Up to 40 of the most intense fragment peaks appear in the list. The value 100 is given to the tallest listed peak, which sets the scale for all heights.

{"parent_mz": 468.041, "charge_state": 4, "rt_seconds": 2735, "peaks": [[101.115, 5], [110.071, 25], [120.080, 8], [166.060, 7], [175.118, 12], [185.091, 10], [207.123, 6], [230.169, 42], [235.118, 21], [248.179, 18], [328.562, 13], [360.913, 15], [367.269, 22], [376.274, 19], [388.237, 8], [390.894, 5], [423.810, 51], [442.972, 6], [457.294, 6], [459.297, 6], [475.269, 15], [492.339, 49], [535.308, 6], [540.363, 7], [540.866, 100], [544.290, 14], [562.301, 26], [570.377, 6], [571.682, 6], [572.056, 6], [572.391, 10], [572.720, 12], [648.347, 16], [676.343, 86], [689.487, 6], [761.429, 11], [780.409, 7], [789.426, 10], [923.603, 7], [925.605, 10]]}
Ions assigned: 376.274 y1 | 367.269 y2 2+ | 423.810 y3 2+ | 492.339 y4 2+ | 328.562 y4 3+ | 540.866 y5 2+ | 360.913 y5 3+ | 388.237 b2 | 475.269 b3 | 562.301 b4 | 676.343 b5 | 789.426 b6 | 544.290 b4-H2O | 648.347 a5 | 761.429 a6 | 207.123 PH-CO internal | 235.118 PH internal | 110.071 immonium H | 230.169 cleaved tag
Candidates:
#1 [TMT6plex]-TGSSNLPHLK[TMT6plex]K[TMT6plex]	confident, 99%
Mods: a TMT 6/10/11-plex tag on the N-terminus, a TMT 6/10/11-plex tag on K10 and a TMT 6/10/11-plex tag on K11
Theoretical neutral mass: 1868.1452 Da
Share of listed intensity explained: 77%
Cleavages seen: 9 of 10
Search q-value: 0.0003
Source protein: Phosphatidylinositol 3,4,5-trisphosphate 5-phosphatase 1 (Inpp5d, Q9ES52)
Observed mass: 1868.135 Da
Stretches of unproven order: T1-G2

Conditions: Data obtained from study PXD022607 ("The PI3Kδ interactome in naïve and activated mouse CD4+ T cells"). Biological source: Mus musculus. Experimental condition: material: CD4+ T cell blasts; extract: streptavidin affinity purification; mixed: p110δ-AviTag vs control pull-down, unstimulated vs TCR-stimulated. The digesting enzyme was trypsin. Fragmentation was carried out by HCD, with Q Exactive Plus as the instrument.